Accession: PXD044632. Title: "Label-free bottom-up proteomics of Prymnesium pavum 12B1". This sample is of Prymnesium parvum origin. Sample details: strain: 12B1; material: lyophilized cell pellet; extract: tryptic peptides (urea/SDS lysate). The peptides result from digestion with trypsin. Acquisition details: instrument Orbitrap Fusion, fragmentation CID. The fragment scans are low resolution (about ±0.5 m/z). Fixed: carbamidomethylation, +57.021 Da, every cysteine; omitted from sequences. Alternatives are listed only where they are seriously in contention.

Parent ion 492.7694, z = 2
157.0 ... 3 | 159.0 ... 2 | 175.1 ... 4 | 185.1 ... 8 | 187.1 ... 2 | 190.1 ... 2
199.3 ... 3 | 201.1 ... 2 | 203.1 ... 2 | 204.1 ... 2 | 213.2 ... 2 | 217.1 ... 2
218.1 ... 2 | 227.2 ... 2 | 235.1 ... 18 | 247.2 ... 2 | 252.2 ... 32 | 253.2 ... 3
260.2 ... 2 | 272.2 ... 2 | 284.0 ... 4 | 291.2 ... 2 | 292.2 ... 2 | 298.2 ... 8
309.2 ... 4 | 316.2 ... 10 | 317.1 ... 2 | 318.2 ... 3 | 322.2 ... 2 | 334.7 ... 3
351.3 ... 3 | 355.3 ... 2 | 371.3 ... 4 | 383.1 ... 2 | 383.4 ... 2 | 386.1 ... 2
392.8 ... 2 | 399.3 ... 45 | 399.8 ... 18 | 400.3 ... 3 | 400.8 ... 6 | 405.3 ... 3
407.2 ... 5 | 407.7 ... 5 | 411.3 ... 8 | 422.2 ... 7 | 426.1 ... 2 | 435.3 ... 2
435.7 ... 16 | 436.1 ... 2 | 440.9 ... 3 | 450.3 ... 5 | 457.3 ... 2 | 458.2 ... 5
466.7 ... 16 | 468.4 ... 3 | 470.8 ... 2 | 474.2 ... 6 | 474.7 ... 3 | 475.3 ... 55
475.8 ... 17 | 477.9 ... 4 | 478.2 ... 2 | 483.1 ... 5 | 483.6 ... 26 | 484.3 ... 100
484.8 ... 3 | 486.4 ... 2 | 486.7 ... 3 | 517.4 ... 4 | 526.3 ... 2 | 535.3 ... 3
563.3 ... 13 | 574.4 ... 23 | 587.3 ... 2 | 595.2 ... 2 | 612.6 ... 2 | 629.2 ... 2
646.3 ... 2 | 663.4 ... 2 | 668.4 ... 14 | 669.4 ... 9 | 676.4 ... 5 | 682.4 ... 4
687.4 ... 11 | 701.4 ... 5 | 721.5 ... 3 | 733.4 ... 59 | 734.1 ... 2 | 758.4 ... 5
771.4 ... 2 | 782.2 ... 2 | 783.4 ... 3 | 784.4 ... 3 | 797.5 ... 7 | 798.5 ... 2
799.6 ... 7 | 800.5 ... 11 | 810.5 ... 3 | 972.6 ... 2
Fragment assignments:
175.1,y1
235.1,b2-NH3
252.2,b2
309.2,b3
322.2,y2
405.3,b4-NH3
422.2,b4
435.7,y7^2
450.3,y3
484.3,parent-H2O^2
517.4,b5-H2O
535.3,b5
563.3,y4
646.3,b6-NH3
663.4,b6
676.4,y5
733.4,y6
810.5,b7
Interpretation: NHGLLQFR 99%
Chemical formula: C44H69N15O11
Precursor error: -5.9 ppm
Intensity explained: 38%
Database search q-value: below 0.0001
Protein: Clathrin heavy chain (AB1Y20_005212, A0AB34J4Q6)
Position in protein: 902-909
Taxon: Prymnesium parvum